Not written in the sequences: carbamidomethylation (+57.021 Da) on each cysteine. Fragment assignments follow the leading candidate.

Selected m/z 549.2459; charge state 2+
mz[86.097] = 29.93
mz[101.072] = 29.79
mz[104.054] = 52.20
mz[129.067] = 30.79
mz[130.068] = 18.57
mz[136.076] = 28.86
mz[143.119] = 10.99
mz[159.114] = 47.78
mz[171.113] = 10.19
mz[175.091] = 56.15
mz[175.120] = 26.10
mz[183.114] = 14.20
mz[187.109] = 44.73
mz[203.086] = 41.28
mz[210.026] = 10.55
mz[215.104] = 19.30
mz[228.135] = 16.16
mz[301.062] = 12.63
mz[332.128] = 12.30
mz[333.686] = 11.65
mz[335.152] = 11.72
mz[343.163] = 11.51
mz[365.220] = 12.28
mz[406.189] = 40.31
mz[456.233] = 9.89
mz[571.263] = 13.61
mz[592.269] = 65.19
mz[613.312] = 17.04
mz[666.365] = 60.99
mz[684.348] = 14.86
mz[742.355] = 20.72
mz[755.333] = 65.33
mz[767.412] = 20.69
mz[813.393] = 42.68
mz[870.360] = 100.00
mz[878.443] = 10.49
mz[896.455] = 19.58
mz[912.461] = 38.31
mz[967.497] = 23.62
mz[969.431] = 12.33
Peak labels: 175.120 y1; 335.152 y2; 406.189 y3; 592.269 y4; 755.333 y5; 870.360 y6; 969.431 y7; 129.067 b2; 228.135 b3; 343.163 b4; 101.072 a2; 136.076 immonium Y
Peptide call: GAVDYWACR
Chance of being right: 0.99
Theoretical neutral mass: 1096.4760 Da | Mass error: +1.1 ppm | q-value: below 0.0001 | Stretches of unproven order: G1-A2
Likely also present: MAETPGFFAK (2+), giving 203.086 b2; 332.128 b3; 365.220 y3; 666.365 y6; 767.412 y7; 896.455 y8; 967.497 y9

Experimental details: The protease here was trypsin. Instrument: Q Exactive.